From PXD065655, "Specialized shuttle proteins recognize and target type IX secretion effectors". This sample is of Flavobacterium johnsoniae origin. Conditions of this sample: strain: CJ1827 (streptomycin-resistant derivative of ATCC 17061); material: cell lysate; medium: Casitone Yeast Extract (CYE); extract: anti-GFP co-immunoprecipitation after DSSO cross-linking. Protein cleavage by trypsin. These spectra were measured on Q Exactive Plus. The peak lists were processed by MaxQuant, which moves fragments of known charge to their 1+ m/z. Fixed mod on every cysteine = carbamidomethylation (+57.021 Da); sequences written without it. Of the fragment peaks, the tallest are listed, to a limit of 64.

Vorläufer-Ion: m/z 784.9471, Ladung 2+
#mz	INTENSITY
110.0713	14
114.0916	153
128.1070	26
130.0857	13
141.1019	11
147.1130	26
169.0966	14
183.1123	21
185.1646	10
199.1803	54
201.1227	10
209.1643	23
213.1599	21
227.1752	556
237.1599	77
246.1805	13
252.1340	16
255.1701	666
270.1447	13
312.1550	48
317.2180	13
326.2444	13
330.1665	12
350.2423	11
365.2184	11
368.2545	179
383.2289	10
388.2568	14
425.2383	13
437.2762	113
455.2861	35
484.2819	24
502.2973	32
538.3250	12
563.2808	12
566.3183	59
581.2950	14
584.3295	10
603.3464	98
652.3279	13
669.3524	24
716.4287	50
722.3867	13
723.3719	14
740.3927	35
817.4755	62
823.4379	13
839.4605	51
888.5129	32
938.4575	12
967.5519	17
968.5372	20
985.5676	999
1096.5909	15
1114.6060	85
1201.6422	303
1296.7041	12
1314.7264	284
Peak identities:
mz,ion
147.1130,y1
246.1805,y2
317.2180,y3
388.2568,y4
502.2973,y5
603.3464,y6
716.4287,y7
817.4755,y8
888.5129,y9
985.5676,y10
1114.6060,y11
1201.6422,y12
1314.7264,y13
255.1701,b2
368.2545,b3
455.2861,b4
584.3295,b5
130.0857,y1-NH3
967.5519,y10-H2O
968.5372,y10-NH3
484.2819,y10-H2O++
1096.5909,y11-H2O
1296.7041,y13-H2O
237.1599,b2-H2O
350.2423,b3-H2O
437.2762,b4-H2O
566.3183,b5-H2O
114.0916,a1
227.1752,a2
141.1019,int PA-CO
169.0966,int PA
183.1123,int LS-H2O
201.1227,int LS
252.1340,int PAT-H2O
270.1447,int PAT
312.1550,int LSE-H2O
330.1665,int LSE
383.2289,int PATI
Putative peptide: [Acetyl]-VILSEPATITNAAVK
Confidence in the match: favoured
Other candidates: nothing close
Precursor neutral mass: 1567.880 Da